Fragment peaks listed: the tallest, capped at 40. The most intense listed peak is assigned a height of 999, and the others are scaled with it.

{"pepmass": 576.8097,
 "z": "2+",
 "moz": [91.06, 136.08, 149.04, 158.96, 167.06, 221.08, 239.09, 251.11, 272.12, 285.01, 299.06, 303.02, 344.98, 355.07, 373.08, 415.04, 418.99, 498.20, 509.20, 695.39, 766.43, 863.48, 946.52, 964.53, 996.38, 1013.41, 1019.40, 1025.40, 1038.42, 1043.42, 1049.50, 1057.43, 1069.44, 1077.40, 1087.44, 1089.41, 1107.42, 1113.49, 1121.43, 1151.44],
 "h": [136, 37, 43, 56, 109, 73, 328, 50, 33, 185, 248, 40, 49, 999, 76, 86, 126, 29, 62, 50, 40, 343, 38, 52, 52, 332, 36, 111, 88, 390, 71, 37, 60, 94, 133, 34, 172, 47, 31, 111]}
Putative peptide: STTPANAHVVR
Confidence: 90%
Close rivals: none close
Molecular formula: C48H81N17O16
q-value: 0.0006
Protein: Uncharacterized protein (NVIE_016740, A0A060HS03)
Residues: 130-140
Protein's organism: Nitrososphaera viennensis
Observed mass: 1151.605 Da
Specificity: one end was not made by the enzyme
Stretches of unproven order: S1-T2, N6-R11
Peak identities:
* 272.12 = b3-H2O
* 695.39 = y6
* 766.43 = y7
* 863.48 = y8
* 946.52 = y9-H2O
* 964.53 = y9

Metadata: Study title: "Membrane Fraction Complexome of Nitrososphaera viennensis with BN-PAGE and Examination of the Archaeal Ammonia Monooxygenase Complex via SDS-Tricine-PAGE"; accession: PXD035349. Source species: Nitrososphaera viennensis EN76. The study characterises the membrane protein complexes of the ammonia-oxidizing archaeon Nitrososphaera viennensis to determine the subunit composition of the ammonia monooxygenase (AMO) complex. Membrane proteins from bioreactor-grown cells were separated by blue native PAGE, and gel bands were analysed by proteomics. The main AMO band was further resolved by SDS-Tricine-PAGE, and an AmoC band was digested with trypsin, chymotrypsin or GluC to distinguish AmoC homologs. Proteins were cut into peptides with trypsin. The instrument was Q Exactive HF. Charge deconvolution was applied to those fragments whose charge was readable.